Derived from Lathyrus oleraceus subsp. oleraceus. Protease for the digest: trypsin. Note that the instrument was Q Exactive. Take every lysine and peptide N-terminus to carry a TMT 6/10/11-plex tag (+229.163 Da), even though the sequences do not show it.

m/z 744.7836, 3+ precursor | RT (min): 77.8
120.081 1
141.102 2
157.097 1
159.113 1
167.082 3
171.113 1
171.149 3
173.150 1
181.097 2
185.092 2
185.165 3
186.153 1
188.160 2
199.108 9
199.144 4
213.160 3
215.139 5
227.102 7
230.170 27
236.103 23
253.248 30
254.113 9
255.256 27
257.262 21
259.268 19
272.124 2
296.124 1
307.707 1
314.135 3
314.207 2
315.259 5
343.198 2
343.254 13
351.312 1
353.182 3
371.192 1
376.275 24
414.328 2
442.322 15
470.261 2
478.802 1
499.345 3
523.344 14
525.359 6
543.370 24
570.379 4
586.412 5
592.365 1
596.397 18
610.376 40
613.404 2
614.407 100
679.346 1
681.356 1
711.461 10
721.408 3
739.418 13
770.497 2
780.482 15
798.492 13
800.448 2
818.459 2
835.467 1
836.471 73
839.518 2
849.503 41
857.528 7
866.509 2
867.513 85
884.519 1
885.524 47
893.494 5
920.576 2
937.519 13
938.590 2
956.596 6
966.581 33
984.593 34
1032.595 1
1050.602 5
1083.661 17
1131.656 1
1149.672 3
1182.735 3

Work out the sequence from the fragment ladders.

The uncharged mass of the precursor at m/z 744.7836 (3+) is 2231.329 Da.

y-ion ladder, read starting at the C-terminus, from H2O plus a proton (19.018):
y1 376.275: +357.257 = K(+229.16)
y2 523.344: +147.069 = F
y3 610.376: +87.032 = S
y4 739.418: +129.042 = E
y5 836.471: +97.053 = P
y6 937.519: +101.048 = T
y7 1050.602: +113.083 = L/I
y8 1149.672: +99.070 = V
From the last y ion to the whole peptide (MH+): 1082.66 = unidentified residues

b ladder as read from the N-terminus, with a proton (1.007) as the base:
b1 343.254: +342.247 = L/I with the terminal +229.16
b2 442.322: +99.068 = V
b3 543.370: +101.048 = T
b4 614.407: +71.037 = A
b5 711.461: +97.054 = P
b6 798.492: +87.031 = S
b7 885.524: +87.032 = S
b8 984.593: +99.069 = V
b9 1083.661: +99.068 = V
b10 1182.735: +99.074 = V

IVTAPSSVVVLTPESFK is the matched peptide, and its calculated mass is 2231.318 Da. These steps cannot tell L from I.

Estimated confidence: 99%
Peak identities: 120.081 is imm F | 157.097 is internal PS-CO | 167.082 is internal PS-H2O | 171.113 is internal TP-CO | 171.149 is internal VV-CO | 181.097 is internal TP-H2O | 185.092 is internal PS | 185.165 is internal VL-CO | 199.108 is internal TP | 199.144 is internal VV | 213.160 is internal VL | 215.139 is internal LT | 227.102 is internal PE | 230.170 is cleaved tag | 254.113 is internal PSS-H2O | 272.124 is internal PSS | 296.124 is internal PES-H2O | 314.135 is internal PES | 314.207 is internal VLT | 315.259 is a1 | 343.254 is b1 | 371.192 is internal PSSV | 376.275 is y1 | 414.328 is a2 | 442.322 is b2 | 470.261 is internal PSSVV | 523.344 is y2 | 525.359 is b3-H2O | 543.370 is b3 | 586.412 is a4 | 592.365 is y3-H2O | 596.397 is b4-H2O | 610.376 is y3 | 614.407 is b4 | 711.461 is b5 | 721.408 is y4-H2O | 739.418 is y4 | 770.497 is a6 | 780.482 is b6-H2O | 798.492 is b6 | 818.459 is y5-H2O | 836.471 is y5 | 857.528 is a7 | 867.513 is b7-H2O | 885.524 is b7 | 937.519 is y6 | 956.596 is a8 | 966.581 is b8-H2O | 984.593 is b8 | 1032.595 is y7-H2O | 1050.602 is y7 | 1083.661 is b9 | 1131.656 is y8-H2O | 1149.672 is y8 | 1182.735 is b10